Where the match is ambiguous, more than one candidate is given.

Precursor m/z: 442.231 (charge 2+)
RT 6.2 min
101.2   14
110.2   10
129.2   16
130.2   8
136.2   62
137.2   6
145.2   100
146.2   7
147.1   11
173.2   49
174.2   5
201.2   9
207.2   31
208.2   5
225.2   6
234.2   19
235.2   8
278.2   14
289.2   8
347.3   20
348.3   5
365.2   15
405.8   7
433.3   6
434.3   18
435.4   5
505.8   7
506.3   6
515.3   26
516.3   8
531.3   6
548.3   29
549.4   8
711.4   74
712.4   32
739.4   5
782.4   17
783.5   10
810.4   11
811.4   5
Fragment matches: y1-H2O (129.2), immonium Y (136.2), a2 (145.2), y1 (147.1), b2 (173.2), y2 (234.2), y3 (347.3), y4 (434.3), y4 isotope (435.4), y5-NH3 (531.3), y5 (548.3), y5 isotope (549.4), y6 (711.4), y6 isotope (712.4), y7 (782.4), y7 isotope (783.5)
Suggested sequence: TAYNSLSK (prob. 0.99)
Elemental formula: C38H62N10O14 | Share of listed intensity explained: 67% | Cleavages seen: 7 of 7 | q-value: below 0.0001 | Organism: Nitrosopumilus maritimus | Neutral mass: 882.447 Da | Residues whose order the peaks leave open: none

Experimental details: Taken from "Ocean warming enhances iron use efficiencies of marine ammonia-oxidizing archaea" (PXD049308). Sample: Nitrosopumilus maritimus SCM1. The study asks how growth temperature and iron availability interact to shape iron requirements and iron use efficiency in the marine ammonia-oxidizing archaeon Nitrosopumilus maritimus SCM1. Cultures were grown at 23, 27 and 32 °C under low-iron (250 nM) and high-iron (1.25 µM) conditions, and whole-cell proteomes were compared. The digesting enzyme was trypsin. Instrument of acquisition: Orbitrap Fusion. Fragment tolerance: 0.5 m/z.